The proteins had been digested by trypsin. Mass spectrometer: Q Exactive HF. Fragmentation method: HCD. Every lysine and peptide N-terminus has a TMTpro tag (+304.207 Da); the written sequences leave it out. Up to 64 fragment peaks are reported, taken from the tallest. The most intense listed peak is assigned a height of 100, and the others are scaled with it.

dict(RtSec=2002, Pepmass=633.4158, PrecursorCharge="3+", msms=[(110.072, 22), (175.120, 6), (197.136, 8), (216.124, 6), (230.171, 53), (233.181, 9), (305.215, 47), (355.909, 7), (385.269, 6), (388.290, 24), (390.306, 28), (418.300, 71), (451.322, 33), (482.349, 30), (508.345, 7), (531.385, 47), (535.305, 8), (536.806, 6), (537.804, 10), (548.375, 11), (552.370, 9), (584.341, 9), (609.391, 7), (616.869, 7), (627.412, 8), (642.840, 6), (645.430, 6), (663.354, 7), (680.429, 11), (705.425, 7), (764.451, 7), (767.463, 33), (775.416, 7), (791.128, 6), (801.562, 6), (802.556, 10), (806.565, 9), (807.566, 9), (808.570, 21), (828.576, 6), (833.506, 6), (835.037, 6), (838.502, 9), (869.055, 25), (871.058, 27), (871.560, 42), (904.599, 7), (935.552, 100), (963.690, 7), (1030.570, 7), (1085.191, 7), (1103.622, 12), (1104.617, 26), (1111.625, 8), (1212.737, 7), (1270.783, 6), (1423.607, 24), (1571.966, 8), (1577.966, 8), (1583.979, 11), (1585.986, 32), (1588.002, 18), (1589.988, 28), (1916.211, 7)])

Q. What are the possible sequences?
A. LLKPASAGTK
Confidence: 0.99
Other contenders: nothing close

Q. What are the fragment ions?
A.
451.32,y1
552.37,y2
609.39,y3
680.43,y4
767.46,y5
838.50,y6
935.55,y7
418.30,b1
531.39,b2
963.69,b3
482.35,b3^2
645.43,b7^2
390.31,a1
627.41,precursor-18^3
305.22,tag ion

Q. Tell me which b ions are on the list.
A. b1, b2, b3 and b7.

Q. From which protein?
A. ATPase family gene 2 protein homolog A (Afg2a, Q3UMC0), residues 308 to 317.

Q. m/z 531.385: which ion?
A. m/z 531.385 is labelled b2, which refers to the first 2 residues (LL), charge 1+.

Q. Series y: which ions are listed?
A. y1, y2, y3, y4, y5, y6 and y7.